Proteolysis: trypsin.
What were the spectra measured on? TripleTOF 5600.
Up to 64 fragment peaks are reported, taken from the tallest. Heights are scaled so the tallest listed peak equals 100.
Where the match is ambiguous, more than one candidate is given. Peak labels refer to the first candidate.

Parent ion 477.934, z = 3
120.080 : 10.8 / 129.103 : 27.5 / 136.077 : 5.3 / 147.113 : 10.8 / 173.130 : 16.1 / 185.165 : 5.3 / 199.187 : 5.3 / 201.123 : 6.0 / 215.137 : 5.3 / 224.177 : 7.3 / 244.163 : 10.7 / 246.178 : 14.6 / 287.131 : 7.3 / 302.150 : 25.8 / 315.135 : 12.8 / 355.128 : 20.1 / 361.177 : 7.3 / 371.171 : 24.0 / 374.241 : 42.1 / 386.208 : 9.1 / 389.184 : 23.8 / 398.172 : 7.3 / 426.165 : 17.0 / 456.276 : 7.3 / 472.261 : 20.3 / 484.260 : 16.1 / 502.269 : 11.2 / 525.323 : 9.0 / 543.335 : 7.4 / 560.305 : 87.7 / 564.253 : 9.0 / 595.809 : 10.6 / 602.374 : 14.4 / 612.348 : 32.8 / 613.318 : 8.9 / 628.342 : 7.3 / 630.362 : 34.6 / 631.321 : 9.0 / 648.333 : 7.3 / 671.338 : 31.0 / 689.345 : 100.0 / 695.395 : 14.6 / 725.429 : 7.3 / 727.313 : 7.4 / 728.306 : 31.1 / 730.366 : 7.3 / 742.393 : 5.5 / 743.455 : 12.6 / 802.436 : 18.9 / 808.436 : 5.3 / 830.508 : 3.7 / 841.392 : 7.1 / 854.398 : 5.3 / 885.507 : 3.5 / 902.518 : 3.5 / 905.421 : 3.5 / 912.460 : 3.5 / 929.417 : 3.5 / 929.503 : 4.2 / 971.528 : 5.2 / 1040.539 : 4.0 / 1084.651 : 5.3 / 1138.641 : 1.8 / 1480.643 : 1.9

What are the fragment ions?
147.113	y1
246.178	y2
374.241	y4
560.305	y6
689.345	y7
802.436	y8
595.809	y12++
543.335	b5
630.362	b6
743.455	b7
929.503	b9
129.103	y1-H2O
671.338	y7-H2O
224.177	b2-H2O
525.323	b5-H2O
612.348	b6-H2O
725.429	b7-H2O
1040.539	b10-H2O
472.261	precursor-NH3+++
173.130	internal SI-CO
201.123	internal SI
302.150	internal PGF
389.184	internal PGFS
502.269	internal PGFSI
120.080	immonium F

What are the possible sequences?
KIPGFSIEGEGAVK, 99%